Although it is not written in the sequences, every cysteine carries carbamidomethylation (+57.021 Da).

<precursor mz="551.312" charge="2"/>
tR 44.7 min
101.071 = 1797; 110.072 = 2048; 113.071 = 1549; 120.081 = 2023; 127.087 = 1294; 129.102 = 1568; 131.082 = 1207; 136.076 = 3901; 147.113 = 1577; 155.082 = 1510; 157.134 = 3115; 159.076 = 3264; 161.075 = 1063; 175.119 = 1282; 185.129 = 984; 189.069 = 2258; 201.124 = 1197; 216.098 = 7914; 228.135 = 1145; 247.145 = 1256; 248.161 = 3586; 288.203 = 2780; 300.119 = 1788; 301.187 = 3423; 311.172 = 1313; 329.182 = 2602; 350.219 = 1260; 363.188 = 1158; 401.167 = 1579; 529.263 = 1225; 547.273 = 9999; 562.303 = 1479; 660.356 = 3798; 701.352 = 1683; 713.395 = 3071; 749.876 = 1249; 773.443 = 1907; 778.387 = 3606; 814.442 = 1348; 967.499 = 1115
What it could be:
#1 TGGLLLPSDTK (99%)
PTMs: none; Chemical formula: C48H84N12O17; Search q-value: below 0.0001; Species: Homo sapiens; Cleavage: one end was not made by the enzyme; Order not shown by the fragments: T1-G2, P7-S8
Fragment assignments:
101.071 = 1797 unassigned; 110.072 = 2048 unassigned; 113.071 = 1549 unassigned; 120.081 = 2023 unassigned; 127.087 = 1294 unassigned; 129.102 = 1568 y1-18; 131.082 = 1207 a2; 136.076 = 3901 unassigned; 147.113 = 1577 y1; 155.082 = 1510 unassigned; 157.134 = 3115 unassigned; 159.076 = 3264 b2; 161.075 = 1063 unassigned; 175.119 = 1282 unassigned; 185.129 = 984 unassigned; 189.069 = 2258 unassigned; 201.124 = 1197 unassigned; 216.098 = 7914 b3; 228.135 = 1145 internal-GGL; 247.145 = 1256 unassigned; 248.161 = 3586 y2; 288.203 = 2780 unassigned; 300.119 = 1788 internal-PSD; 301.187 = 3423 a4; 311.172 = 1313 b4-18; 329.182 = 2602 b4; 350.219 = 1260 unassigned; 363.188 = 1158 y3; 401.167 = 1579 internal-PSDT; 529.263 = 1225 y5-18; 547.273 = 9999 y5; 562.303 = 1479 unassigned; 660.356 = 3798 y6; 701.352 = 1683 unassigned; 713.395 = 3071 unassigned; 749.876 = 1249 unassigned; 773.443 = 1907 y7; 778.387 = 3606 unassigned; 814.442 = 1348 unassigned; 967.499 = 1115 unassigned

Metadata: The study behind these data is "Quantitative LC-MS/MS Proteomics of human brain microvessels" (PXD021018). Derived from Homo sapiens. Label-free quantitative proteomics of microvessels isolated from human brain samples to measure drug-metabolizing enzymes, transporters and other proteins for use in physiologically based pharmacokinetic models. The samples are individual donor brains. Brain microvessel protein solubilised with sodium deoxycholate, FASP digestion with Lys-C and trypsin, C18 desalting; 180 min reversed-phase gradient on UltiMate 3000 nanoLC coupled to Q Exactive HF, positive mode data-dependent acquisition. Experimental condition: material: brain microvessels; extract: tryptic peptides (FASP). Digestion enzyme: trypsin. How were the spectra acquired? On Q Exactive HF, using HCD.